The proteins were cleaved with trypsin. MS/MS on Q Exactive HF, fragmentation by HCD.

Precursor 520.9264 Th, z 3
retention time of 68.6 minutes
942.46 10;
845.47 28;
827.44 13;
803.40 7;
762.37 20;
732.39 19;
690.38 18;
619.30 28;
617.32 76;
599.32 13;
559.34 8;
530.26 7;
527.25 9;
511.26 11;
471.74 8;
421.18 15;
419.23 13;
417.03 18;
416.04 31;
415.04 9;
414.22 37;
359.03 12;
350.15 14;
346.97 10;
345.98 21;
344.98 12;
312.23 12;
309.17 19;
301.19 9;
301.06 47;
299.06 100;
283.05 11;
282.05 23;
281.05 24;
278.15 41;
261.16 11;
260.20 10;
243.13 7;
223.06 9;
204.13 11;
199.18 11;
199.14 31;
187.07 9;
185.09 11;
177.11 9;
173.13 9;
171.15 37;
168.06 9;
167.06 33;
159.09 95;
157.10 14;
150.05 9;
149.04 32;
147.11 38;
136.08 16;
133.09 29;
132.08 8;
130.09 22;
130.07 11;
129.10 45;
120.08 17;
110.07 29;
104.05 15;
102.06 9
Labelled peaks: 102.06 Imm-E, 129.10 a2+, 130.09 y1-NH3+, 147.11 y1+, 157.10 b2+, 159.09 Imm-W, 204.13 y2+, 261.16 y3+, 309.17 y7++, 419.23 y5+, 527.25 b6-H2O+, 599.32 y7-H2O+, 617.32 y7+, 803.40 y8+
Matches:
1) VGEGTTVNWPTGTGGK, good
Mods: none; Theoretical neutral mass: 1559.7580 Da; Matched intensity: 28%; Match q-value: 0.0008; Precursor neutral mass: 1559.757 Da; Order taken from the database: V1-G2, E3-N8, P10-T11, G12-T13